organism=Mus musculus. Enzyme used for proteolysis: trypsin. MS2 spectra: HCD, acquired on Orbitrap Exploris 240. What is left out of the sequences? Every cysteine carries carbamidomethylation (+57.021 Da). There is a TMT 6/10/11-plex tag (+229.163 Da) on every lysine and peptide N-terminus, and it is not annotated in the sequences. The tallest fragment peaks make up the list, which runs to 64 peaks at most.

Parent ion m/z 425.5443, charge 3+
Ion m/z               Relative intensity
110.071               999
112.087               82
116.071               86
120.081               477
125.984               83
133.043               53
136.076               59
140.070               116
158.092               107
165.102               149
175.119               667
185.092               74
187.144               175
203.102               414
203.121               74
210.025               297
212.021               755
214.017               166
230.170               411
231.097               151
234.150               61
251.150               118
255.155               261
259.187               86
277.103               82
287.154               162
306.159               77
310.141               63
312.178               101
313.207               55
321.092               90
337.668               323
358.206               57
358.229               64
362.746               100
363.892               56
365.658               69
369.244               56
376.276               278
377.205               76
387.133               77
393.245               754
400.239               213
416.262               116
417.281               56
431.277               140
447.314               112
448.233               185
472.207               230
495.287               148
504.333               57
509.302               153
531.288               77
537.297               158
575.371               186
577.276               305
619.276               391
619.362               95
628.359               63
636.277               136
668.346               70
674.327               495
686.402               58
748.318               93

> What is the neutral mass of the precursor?
The m/z less the proton mass (1.00728), all multiplied by 3, is 1273.611 Da.

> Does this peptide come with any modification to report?
Yes, as follows: oxidation on M1.

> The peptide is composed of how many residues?
Peptide length = 8 residues.

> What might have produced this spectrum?
M(+15.99)SHPECIR (confidence 99%)

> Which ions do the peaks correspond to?
175.119 = y(1), 448.233 = y(3), 577.276 = y(4), 674.327 = y(5), 337.668 = y(5)++, 377.205 = b(1), 158.092 = y(1)-NH3, 400.239 = b(2)-CH4SO, 537.297 = b(3)-CH4SO, 387.133 = PEC internal, 110.071 = Imm-H, 112.087 = Imm-R-NH3, 133.043 = Imm-C(cam), 230.170 = intact tag

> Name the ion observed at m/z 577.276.
m/z 577.276 is labelled y(4), which refers to the last 4 residues (ECIR), charge 1+.

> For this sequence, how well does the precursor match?
The mass error is 0.0 ppm, as the calculated m/z is 425.5443.

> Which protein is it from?
Inhibitor of carbonic anhydrase (Inhca, Q9DBD0), residues 62 to 69.

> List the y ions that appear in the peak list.
y1, y3, y4 and y5.